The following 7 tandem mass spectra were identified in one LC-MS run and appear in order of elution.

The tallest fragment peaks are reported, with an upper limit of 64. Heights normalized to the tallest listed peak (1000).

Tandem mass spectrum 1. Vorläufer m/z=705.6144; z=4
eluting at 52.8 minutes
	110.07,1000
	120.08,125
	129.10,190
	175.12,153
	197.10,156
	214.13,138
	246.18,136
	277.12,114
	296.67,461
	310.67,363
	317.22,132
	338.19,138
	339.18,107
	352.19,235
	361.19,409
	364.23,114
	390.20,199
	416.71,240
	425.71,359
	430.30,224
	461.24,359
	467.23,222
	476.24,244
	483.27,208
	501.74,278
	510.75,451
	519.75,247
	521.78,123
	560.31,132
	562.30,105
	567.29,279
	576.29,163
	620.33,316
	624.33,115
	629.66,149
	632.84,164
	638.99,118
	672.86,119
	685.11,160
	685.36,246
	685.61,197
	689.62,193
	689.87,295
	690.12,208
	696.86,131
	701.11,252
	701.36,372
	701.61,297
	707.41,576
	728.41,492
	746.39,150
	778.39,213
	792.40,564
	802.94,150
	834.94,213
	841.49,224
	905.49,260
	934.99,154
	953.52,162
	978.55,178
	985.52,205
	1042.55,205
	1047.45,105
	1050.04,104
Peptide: GRPATHTETSILFHTQHLGAM[+15.9949]LTQR
Certainty: near certain
Close rivals: none
Fragment ions:
	110.07,1000 [imm H]
	120.08,125 [imm F]
	129.10,190 [?]
	175.12,153 [y1]
	197.10,156 [b2-NH3]
	214.13,138 [b2]
	246.18,136 [?]
	277.12,114 [?]
	296.67,461 [?]
	310.67,363 [b6++]
	317.22,132 [?]
	338.19,138 [?]
	339.18,107 [?]
	352.19,235 [b7-H2O++]
	361.19,409 [b7++]
	364.23,114 [?]
	390.20,199 [?]
	416.71,240 [b8-H2O++]
	425.71,359 [b8++]
	430.30,224 [?]
	461.24,359 [?]
	467.23,222 [b9-H2O++]
	476.24,244 [b9++]
	483.27,208 [b5]
	501.74,278 [?]
	510.75,451 [b10-H2O++]
	519.75,247 [b10++]
	521.78,123 [y9++]
	560.31,132 [?]
	562.30,105 [?]
	567.29,279 [b11-H2O++]
	576.29,163 [b11++]
	620.33,316 [b6]
	624.33,115 [b12-NH3++]
	629.66,149 [?]
	632.84,164 [b12++]
	638.99,118 [b17+++]
	672.86,119 [?]
	685.11,160 [?]
	685.36,246 [?]
	685.61,197 [?]
	689.62,193 [precursor-CH4SO++++]
	689.87,295 [precursor-CH4SO++++ 13C]
	690.12,208 [precursor-CH4SO++++ 13C2]
	696.86,131 [?]
	701.11,252 [precursor-H2O++++]
	701.36,372 [precursor-NH3++++]
	701.61,297 [precursor-NH3++++ 13C]
	707.41,576 [?]
	728.41,492 [y7-CH4SO]
	746.39,150 [y13-CH4SO++]
	778.39,213 [y13++]
	792.40,564 [y7]
	802.94,150 [y14-CH4SO++]
	834.94,213 [y14++]
	841.49,224 [y8-CH4SO]
	905.49,260 [y8]
	934.99,154 [y16++]
	953.52,162 [y17-CH4SO++]
	978.55,178 [y9-CH4SO]
	985.52,205 [y17++]
	1042.55,205 [y9]
	1047.45,105 [?]
	1050.04,104 [y18++]

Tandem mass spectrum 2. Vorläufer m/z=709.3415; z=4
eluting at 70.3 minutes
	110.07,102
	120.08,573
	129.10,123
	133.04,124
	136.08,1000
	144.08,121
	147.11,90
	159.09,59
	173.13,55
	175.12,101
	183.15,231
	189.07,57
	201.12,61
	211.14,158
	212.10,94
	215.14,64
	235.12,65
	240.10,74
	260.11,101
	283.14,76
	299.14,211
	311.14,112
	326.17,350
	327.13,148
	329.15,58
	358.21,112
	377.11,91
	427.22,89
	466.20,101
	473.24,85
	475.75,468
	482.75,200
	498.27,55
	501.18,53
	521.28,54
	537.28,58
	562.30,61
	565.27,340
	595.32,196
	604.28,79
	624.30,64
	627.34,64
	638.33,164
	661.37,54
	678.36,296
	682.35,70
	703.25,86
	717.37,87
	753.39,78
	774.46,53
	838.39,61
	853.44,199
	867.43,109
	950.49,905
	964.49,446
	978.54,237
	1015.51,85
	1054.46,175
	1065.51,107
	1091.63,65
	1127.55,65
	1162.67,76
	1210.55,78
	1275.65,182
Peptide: HAGAEVIC[+57.0215]TDVGMAFPLDPPELMAHR
Certainty: very likely
Close rivals: none
Fragment ions:
	110.07,102 [imm H]
	120.08,573 [imm F]
	129.10,123 [?]
	133.04,124 [imm C(cam)]
	136.08,1000 [?]
	144.08,121 [?]
	147.11,90 [?]
	159.09,59 [?]
	173.13,55 [?]
	175.12,101 [y1]
	183.15,231 [int. PL-CO]
	189.07,57 [int. GM]
	201.12,61 [?]
	211.14,158 [int. PL]
	212.10,94 [?]
	215.14,64 [?]
	235.12,65 [?]
	240.10,74 [?]
	260.11,101 [int. GMA]
	283.14,76 [b6++]
	299.14,211 [?]
	311.14,112 [?]
	326.17,350 [int. PLD]
	327.13,148 [?]
	329.15,58 [int. AGAE]
	358.21,112 [int. FPL]
	377.11,91 [int. C[+57.0215]TD]
	427.22,89 [y7++]
	466.20,101 [b5]
	473.24,85 [int. FPLD]
	475.75,468 [y8++]
	482.75,200 [?]
	498.27,55 [?]
	501.18,53 [?]
	521.28,54 [?]
	537.28,58 [a6]
	562.30,61 [?]
	565.27,340 [b6]
	595.32,196 [?]
	604.28,79 [?]
	624.30,64 [?]
	627.34,64 [y5]
	638.33,164 [y11++]
	661.37,54 [?]
	678.36,296 [b7]
	682.35,70 [?]
	703.25,86 [?]
	717.37,87 [?]
	753.39,78 [?]
	774.46,53 [?]
	838.39,61 [b8]
	853.44,199 [y7]
	867.43,109 [?]
	950.49,905 [y8]
	964.49,446 [?]
	978.54,237 [?]
	1015.51,85 [?]
	1054.46,175 [b10]
	1065.51,107 [y9]
	1091.63,65 [?]
	1127.55,65 [?]
	1162.67,76 [?]
	1210.55,78 [b12]
	1275.65,182 [y11]

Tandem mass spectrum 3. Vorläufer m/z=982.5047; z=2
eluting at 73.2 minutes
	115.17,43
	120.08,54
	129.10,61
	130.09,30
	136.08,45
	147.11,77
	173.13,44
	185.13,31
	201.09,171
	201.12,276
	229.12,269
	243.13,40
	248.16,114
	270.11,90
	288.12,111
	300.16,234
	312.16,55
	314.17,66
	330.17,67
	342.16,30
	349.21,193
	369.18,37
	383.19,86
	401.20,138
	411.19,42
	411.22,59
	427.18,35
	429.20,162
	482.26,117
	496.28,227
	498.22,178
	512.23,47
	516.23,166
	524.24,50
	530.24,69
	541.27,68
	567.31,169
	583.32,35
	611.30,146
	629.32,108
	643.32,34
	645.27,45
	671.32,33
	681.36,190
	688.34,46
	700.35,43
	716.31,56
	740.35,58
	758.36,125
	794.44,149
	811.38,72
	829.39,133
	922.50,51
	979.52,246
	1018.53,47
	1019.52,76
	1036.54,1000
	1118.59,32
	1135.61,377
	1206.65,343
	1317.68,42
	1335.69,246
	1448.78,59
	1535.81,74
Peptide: DIAESLEAVGGQLNAFTTK
Certainty: near certain
Close rivals: none
Fragment ions:
	115.17,43 [?]
	120.08,54 [imm F]
	129.10,61 [y1-H2O]
	130.09,30 [y1-NH3]
	136.08,45 [?]
	147.11,77 [y1]
	173.13,44 [?]
	185.13,31 [int. IA]
	201.09,171 [int. AE]
	201.12,276 [a2]
	229.12,269 [b2]
	243.13,40 [int. LE]
	248.16,114 [y2]
	270.11,90 [int. AES-H2O]
	288.12,111 [int. AES]
	300.16,234 [b3]
	312.16,55 [int. ESL-H2O]
	314.17,66 [int. IAE]
	330.17,67 [int. ESL]
	342.16,30 [?]
	349.21,193 [y3]
	369.18,37 [?]
	383.19,86 [?]
	401.20,138 [a4]
	411.19,42 [b4-H2O]
	411.22,59 [?]
	427.18,35 [?]
	429.20,162 [b4]
	482.26,117 [?]
	496.28,227 [y4]
	498.22,178 [b5-H2O]
	512.23,47 [?]
	516.23,166 [b5]
	524.24,50 [?]
	530.24,69 [?]
	541.27,68 [?]
	567.31,169 [y5]
	583.32,35 [?]
	611.30,146 [b6-H2O]
	629.32,108 [b6]
	643.32,34 [?]
	645.27,45 [?]
	671.32,33 [?]
	681.36,190 [y6]
	688.34,46 [?]
	700.35,43 [?]
	716.31,56 [?]
	740.35,58 [b7-H2O]
	758.36,125 [b7]
	794.44,149 [y7]
	811.38,72 [b8-H2O]
	829.39,133 [b8]
	922.50,51 [y8]
	979.52,246 [y9]
	1018.53,47 [y10-H2O]
	1019.52,76 [y10-NH3]
	1036.54,1000 [y10]
	1118.59,32 [y11-NH3]
	1135.61,377 [y11]
	1206.65,343 [y12]
	1317.68,42 [y13-H2O]
	1335.69,246 [y13]
	1448.78,59 [y14]
	1535.81,74 [y15]

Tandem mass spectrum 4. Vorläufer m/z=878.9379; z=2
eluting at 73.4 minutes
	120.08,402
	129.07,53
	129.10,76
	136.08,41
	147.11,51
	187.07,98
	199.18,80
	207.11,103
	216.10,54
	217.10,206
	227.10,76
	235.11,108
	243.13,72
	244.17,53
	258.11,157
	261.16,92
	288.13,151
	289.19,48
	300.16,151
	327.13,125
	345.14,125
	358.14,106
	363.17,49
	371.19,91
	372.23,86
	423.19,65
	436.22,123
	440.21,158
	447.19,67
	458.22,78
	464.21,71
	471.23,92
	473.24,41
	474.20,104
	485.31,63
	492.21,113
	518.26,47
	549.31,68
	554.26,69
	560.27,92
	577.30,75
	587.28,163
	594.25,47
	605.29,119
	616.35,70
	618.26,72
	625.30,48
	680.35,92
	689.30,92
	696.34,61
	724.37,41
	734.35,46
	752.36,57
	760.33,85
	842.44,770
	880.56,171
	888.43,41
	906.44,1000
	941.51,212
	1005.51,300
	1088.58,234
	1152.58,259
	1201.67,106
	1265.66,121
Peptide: FSAGELFVPEMLM[+15.9949]AAK
Certainty: near certain
Close rivals: none
Fragment ions:
	120.08,402 [imm F]
	129.07,53 [int. AG]
	129.10,76 [y1-H2O]
	136.08,41 [?]
	147.11,51 [y1]
	187.07,98 [int. GE]
	199.18,80 [?]
	207.11,103 [a2]
	216.10,54 [int. SAG]
	217.10,206 [b2-H2O]
	227.10,76 [int. PE]
	235.11,108 [b2]
	243.13,72 [int. EL]
	244.17,53 [?]
	258.11,157 [int. AGE]
	261.16,92 [int. LF]
	288.13,151 [b3-H2O]
	289.19,48 [y3]
	300.16,151 [int. GEL]
	327.13,125 [?]
	345.14,125 [int. SAGE]
	358.14,106 [int. PEM]
	363.17,49 [b4]
	371.19,91 [int. AGEL]
	372.23,86 [y4-CH4SO]
	423.19,65 [?]
	436.22,123 [y4]
	440.21,158 [?]
	447.19,67 [?]
	458.22,78 [?]
	464.21,71 [a5]
	471.23,92 [int. PEML]
	473.24,41 [int. FVPE]
	474.20,104 [b5-H2O]
	485.31,63 [y5-CH4SO]
	492.21,113 [b5]
	518.26,47 [?]
	549.31,68 [y5]
	554.26,69 [?]
	560.27,92 [?]
	577.30,75 [a6]
	587.28,163 [b6-H2O]
	594.25,47 [?]
	605.29,119 [b6]
	616.35,70 [y6-CH4SO]
	618.26,72 [int. PEMLM[+15.9949]]
	625.30,48 [?]
	680.35,92 [y6]
	689.30,92 [int. PEMLM[+15.9949]A]
	696.34,61 [?]
	724.37,41 [a7]
	734.35,46 [b7-H2O]
	752.36,57 [b7]
	760.33,85 [?]
	842.44,770 [y8-CH4SO]
	880.56,171 [?]
	888.43,41 [y8-H2O]
	906.44,1000 [y8]
	941.51,212 [y9-CH4SO]
	1005.51,300 [y9]
	1088.58,234 [y10-CH4SO]
	1152.58,259 [y10]
	1201.67,106 [y11-CH4SO]
	1265.66,121 [y11]

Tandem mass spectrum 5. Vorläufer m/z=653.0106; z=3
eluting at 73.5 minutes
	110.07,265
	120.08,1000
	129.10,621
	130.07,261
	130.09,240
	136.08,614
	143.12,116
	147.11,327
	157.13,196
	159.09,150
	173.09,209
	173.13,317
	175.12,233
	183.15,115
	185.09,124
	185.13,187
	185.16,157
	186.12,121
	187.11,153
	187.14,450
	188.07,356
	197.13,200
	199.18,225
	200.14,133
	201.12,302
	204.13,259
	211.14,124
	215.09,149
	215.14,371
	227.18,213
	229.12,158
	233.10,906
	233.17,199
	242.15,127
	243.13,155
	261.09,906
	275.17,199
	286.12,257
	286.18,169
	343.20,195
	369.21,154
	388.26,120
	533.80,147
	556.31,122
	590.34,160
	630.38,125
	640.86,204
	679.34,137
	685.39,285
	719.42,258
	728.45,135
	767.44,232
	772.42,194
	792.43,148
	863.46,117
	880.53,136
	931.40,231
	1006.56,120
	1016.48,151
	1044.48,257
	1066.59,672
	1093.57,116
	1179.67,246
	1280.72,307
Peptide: MEMTALTIGELHELLAGK
Certainty: near certain
Close rivals: none
Fragment ions:
	110.07,265 [imm H]
	120.08,1000 [?]
	129.10,621 [y1-H2O]
	130.07,261 [?]
	130.09,240 [y1-NH3]
	136.08,614 [?]
	143.12,116 [?]
	147.11,327 [y1]
	157.13,196 [?]
	159.09,150 [?]
	173.09,209 [?]
	173.13,317 [?]
	175.12,233 [?]
	183.15,115 [?]
	185.09,124 [?]
	185.13,187 [?]
	185.16,157 [?]
	186.12,121 [y2-H2O]
	187.11,153 [y2-NH3]
	187.14,450 [?]
	188.07,356 [?]
	197.13,200 [?]
	199.18,225 [?]
	200.14,133 [?]
	201.12,302 [?]
	204.13,259 [y2]
	211.14,124 [?]
	215.09,149 [?]
	215.14,371 [?]
	227.18,213 [?]
	229.12,158 [?]
	233.10,906 [a2]
	233.17,199 [?]
	242.15,127 [int. LAG]
	243.13,155 [?]
	261.09,906 [b2]
	275.17,199 [y3]
	286.12,257 [?]
	286.18,169 [int. TAL]
	343.20,195 [?]
	369.21,154 [?]
	388.26,120 [y4]
	533.80,147 [y10++]
	556.31,122 [?]
	590.34,160 [y11++]
	630.38,125 [y6]
	640.86,204 [y12++]
	679.34,137 [?]
	685.39,285 [?]
	719.42,258 [?]
	728.45,135 [?]
	767.44,232 [y7]
	772.42,194 [?]
	792.43,148 [?]
	863.46,117 [?]
	880.53,136 [y8]
	931.40,231 [?]
	1006.56,120 [?]
	1016.48,151 [?]
	1044.48,257 [?]
	1066.59,672 [y10]
	1093.57,116 [?]
	1179.67,246 [y11]
	1280.72,307 [y12]

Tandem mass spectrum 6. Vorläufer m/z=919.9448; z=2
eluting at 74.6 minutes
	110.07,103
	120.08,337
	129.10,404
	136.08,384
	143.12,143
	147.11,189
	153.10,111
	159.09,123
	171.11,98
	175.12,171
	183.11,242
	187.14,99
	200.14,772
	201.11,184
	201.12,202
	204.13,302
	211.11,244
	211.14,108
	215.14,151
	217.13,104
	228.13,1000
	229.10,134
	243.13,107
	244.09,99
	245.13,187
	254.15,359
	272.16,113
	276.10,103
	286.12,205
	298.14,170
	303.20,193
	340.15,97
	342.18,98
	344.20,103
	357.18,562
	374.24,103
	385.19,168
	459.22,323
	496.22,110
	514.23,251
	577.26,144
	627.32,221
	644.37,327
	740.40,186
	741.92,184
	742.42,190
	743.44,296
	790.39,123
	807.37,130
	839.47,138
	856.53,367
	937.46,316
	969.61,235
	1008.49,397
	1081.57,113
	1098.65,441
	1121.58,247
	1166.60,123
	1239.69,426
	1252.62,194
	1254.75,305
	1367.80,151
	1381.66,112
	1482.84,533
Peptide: ITDQEMLAFMQEVAGR
Certainty: very likely
Close rivals: none
Fragment ions:
	110.07,103 [?]
	120.08,337 [imm F]
	129.10,404 [?]
	136.08,384 [?]
	143.12,143 [?]
	147.11,189 [?]
	153.10,111 [?]
	159.09,123 [?]
	171.11,98 [?]
	175.12,171 [y1]
	183.11,242 [?]
	187.14,99 [a2]
	200.14,772 [?]
	201.11,184 [?]
	201.12,202 [?]
	204.13,302 [?]
	211.11,244 [?]
	211.14,108 [?]
	215.14,151 [b2]
	217.13,104 [?]
	228.13,1000 [?]
	229.10,134 [?]
	243.13,107 [?]
	244.09,99 [?]
	245.13,187 [?]
	254.15,359 [?]
	272.16,113 [?]
	276.10,103 [?]
	286.12,205 [?]
	298.14,170 [?]
	303.20,193 [?]
	340.15,97 [?]
	342.18,98 [?]
	344.20,103 [?]
	357.18,562 [?]
	374.24,103 [?]
	385.19,168 [?]
	459.22,323 [?]
	496.22,110 [?]
	514.23,251 [?]
	577.26,144 [?]
	627.32,221 [?]
	644.37,327 [?]
	740.40,186 [?]
	741.92,184 [?]
	742.42,190 [?]
	743.44,296 [?]
	790.39,123 [y7]
	807.37,130 [?]
	839.47,138 [?]
	856.53,367 [?]
	937.46,316 [y8]
	969.61,235 [?]
	1008.49,397 [y9]
	1081.57,113 [?]
	1098.65,441 [?]
	1121.58,247 [y10]
	1166.60,123 [?]
	1239.69,426 [?]
	1252.62,194 [y11]
	1254.75,305 [?]
	1367.80,151 [?]
	1381.66,112 [y12]
	1482.84,533 [?]

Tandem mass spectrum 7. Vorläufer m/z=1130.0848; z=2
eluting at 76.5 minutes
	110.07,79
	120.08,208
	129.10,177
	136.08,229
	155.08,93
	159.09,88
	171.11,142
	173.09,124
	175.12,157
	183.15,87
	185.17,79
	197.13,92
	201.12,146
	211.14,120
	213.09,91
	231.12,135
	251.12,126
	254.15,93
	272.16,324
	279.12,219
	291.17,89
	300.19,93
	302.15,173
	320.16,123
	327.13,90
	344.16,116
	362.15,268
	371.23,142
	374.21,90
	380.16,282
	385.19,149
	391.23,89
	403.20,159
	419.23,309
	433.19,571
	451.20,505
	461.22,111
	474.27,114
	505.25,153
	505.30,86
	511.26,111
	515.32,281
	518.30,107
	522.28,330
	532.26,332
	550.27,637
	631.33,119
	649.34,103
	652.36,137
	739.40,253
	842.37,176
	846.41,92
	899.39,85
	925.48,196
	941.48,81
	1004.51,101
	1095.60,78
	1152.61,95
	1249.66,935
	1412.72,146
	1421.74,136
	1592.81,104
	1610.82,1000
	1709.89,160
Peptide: MFTAVVPTYPGGLWSFTLGSK
Certainty: near certain
Close rivals: none
Fragment ions:
	110.07,79 [?]
	120.08,208 [imm F]
	129.10,177 [y1-H2O]
	136.08,229 [imm Y]
	155.08,93 [int. PG]
	159.09,88 [imm W]
	171.11,142 [int. AV]
	173.09,124 [int. TA]
	175.12,157 [?]
	183.15,87 [?]
	185.17,79 [?]
	197.13,92 [int. VP]
	201.12,146 [?]
	211.14,120 [?]
	213.09,91 [?]
	231.12,135 [?]
	251.12,126 [a2]
	254.15,93 [int. TAV-H2O]
	272.16,324 [int. TAV]
	279.12,219 [b2]
	291.17,89 [y3]
	300.19,93 [?]
	302.15,173 [int. FTA-H2O]
	320.16,123 [int. FTA]
	327.13,90 [?]
	344.16,116 [?]
	362.15,268 [b3-H2O]
	371.23,142 [int. TAVV]
	374.21,90 [?]
	380.16,282 [b3]
	385.19,149 [?]
	391.23,89 [?]
	403.20,159 [?]
	419.23,309 [int. FTAV]
	433.19,571 [b4-H2O]
	451.20,505 [b4]
	461.22,111 [?]
	474.27,114 [?]
	505.25,153 [?]
	505.30,86 [y5]
	511.26,111 [int. PGGLW]
	515.32,281 [?]
	518.30,107 [?]
	522.28,330 [a5]
	532.26,332 [b5-H2O]
	550.27,637 [b5]
	631.33,119 [b6-H2O]
	649.34,103 [b6]
	652.36,137 [y6]
	739.40,253 [y7]
	842.37,176 [?]
	846.41,92 [?]
	899.39,85 [?]
	925.48,196 [y8]
	941.48,81 [?]
	1004.51,101 [?]
	1095.60,78 [?]
	1152.61,95 [y11]
	1249.66,935 [y12]
	1412.72,146 [y13]
	1421.74,136 [?]
	1592.81,104 [y15-H2O]
	1610.82,1000 [y15]
	1709.89,160 [y16]

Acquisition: The digest was prepared with trypsin. Fragment spectra were generated by HCD and measured on Orbitrap Exploris 480.